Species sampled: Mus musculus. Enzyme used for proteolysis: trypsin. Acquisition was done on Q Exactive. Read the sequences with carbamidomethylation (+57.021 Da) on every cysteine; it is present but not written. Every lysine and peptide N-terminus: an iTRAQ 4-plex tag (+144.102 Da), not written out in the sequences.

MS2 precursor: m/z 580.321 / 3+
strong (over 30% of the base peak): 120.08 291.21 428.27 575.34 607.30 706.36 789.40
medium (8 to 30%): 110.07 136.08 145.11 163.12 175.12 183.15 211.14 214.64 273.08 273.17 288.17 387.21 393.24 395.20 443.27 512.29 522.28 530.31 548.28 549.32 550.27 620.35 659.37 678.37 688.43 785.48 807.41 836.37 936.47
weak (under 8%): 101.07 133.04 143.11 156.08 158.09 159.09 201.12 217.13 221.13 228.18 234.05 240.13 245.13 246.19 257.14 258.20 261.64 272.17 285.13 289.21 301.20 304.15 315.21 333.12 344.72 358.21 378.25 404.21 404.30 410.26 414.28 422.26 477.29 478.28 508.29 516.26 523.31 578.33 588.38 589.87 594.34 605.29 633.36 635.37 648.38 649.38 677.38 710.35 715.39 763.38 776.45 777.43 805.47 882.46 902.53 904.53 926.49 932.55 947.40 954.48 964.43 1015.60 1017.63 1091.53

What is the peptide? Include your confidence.
QNYGVTFPIFHK (0.99)

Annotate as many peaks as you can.
101.07	Q immonium
110.07	H immonium
120.08	F immonium
136.08	Y immonium
145.11	cleaved tag
183.15	int(PI-CO)
201.12	int(VT)
211.14	int(PI)
214.64	y2++
217.13	int(FP-CO)
245.13	int(FP)
257.14	int(FH-CO)
273.17	b1
285.13	int(FH)
288.17	y3++
291.21	y1
344.72	y4++
358.21	int(FPI)
387.21	b2
393.24	y5++
410.26	y2-H2O
428.27	y2
522.28	a3
550.27	b3
575.34	y3
607.30	b4
678.37	a5
688.43	y4
706.36	b5
785.48	y5
789.40	b6-H2O
807.41	b6
926.49	a7
932.55	y6
936.47	b7-H2O
954.48	b7

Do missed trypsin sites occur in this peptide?
None were missed.

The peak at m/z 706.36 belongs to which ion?
m/z 706.36 is assigned as b5, that is, the first 5 residues (QNYGV), charge 1+.

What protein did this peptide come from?
Probable glutathione peroxidase 8 (Gpx8, Q9D7B7), residues 128 to 139.

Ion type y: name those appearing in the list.
y1, y2, y3, y4, y5 and y6.